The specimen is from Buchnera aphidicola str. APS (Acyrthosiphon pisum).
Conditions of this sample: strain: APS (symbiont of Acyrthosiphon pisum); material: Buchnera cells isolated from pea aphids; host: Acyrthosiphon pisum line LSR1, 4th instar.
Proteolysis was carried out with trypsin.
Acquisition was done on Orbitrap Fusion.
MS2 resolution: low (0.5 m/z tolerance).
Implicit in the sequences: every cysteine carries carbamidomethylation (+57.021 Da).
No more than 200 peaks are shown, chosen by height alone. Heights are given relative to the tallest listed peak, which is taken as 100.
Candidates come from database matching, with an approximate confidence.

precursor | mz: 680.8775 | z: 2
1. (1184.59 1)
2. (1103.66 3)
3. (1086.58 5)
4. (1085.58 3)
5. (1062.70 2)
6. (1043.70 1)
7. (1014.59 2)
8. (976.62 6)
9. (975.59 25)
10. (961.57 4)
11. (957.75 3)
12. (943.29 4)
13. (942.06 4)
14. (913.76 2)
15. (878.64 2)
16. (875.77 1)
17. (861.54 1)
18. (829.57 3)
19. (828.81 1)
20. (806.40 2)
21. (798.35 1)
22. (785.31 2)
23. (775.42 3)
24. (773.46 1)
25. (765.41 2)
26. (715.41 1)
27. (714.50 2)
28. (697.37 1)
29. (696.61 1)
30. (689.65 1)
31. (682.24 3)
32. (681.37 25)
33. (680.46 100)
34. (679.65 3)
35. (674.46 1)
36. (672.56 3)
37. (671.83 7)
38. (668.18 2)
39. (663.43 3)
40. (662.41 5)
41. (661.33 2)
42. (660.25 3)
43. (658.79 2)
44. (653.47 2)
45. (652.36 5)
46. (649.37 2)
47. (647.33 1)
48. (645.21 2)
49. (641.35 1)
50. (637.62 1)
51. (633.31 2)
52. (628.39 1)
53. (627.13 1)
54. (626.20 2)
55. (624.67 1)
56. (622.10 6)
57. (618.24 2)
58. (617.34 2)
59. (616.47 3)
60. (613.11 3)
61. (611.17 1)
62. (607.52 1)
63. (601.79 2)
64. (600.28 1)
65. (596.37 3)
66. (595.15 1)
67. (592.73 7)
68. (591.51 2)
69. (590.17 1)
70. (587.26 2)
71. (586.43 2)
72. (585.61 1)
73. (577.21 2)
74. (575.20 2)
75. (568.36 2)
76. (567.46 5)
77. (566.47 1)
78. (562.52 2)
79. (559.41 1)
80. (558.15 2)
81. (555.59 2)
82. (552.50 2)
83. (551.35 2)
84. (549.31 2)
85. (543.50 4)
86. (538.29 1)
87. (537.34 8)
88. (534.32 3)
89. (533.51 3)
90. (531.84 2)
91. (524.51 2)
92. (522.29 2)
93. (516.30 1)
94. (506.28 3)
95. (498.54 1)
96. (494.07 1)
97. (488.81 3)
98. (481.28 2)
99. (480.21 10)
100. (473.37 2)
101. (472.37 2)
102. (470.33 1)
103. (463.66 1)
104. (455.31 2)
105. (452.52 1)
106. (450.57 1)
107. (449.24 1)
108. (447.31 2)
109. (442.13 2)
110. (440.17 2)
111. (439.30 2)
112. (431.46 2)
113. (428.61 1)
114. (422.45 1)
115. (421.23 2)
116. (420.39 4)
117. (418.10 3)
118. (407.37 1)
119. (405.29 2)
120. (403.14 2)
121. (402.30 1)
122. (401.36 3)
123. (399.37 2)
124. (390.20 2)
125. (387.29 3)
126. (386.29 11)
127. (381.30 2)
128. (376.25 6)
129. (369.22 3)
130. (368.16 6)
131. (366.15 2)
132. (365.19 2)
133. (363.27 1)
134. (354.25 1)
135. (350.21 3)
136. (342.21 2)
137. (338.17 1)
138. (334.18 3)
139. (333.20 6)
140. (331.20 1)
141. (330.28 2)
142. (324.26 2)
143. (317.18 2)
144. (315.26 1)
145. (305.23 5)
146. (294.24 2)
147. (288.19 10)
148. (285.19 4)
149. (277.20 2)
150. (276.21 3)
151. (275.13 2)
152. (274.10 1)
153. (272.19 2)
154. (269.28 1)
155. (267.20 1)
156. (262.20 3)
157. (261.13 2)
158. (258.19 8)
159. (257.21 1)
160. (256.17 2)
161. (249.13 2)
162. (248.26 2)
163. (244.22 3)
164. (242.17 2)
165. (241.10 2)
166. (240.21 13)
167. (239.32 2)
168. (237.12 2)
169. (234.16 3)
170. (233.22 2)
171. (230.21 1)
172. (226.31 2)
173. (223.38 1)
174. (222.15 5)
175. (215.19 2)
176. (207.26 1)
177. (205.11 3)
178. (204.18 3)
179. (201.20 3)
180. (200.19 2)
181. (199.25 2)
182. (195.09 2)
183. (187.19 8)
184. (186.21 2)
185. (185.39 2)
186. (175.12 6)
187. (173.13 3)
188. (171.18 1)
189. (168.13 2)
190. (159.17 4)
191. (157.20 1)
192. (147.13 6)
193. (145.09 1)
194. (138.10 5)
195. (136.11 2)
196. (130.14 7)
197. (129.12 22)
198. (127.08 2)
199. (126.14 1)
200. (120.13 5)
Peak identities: 147.13 = y1, 262.20 = y2, 390.20 = y3, 537.34 = y4, 652.36 = y5, 765.41 = y6, 878.64 = y7, 975.59 = y8, 1103.66 = y9, 616.47 = y10 2+, 258.19 = b2, 386.29 = b3, 596.37 = b5, 129.12 = y1-H2O, 861.54 = y7-NH3, 1085.58 = y9-H2O, 1086.58 = y9-NH3, 240.21 = b2-H2O, 368.16 = b3-H2O, 230.21 = a2, 455.31 = a4, 671.83 = precursor-H2O 2+, 120.13 = immonium F, 387.29 = b3 iso1, 538.29 = y4 iso1, 653.47 = y5 iso1, 976.62 = y8 iso1
Plausible peptides:
1) EKQPLIDFKDK - 99%
Elemental formula: C62H101N15O19
Calculated monoisotopic mass: 1359.7398 Da
Protein match: Tryptophan biosynthesis protein TrpCF (trpC, P57366)
Residues: 22-32
Observed mass: 1359.740 Da
Order not fixed by the main ion series: none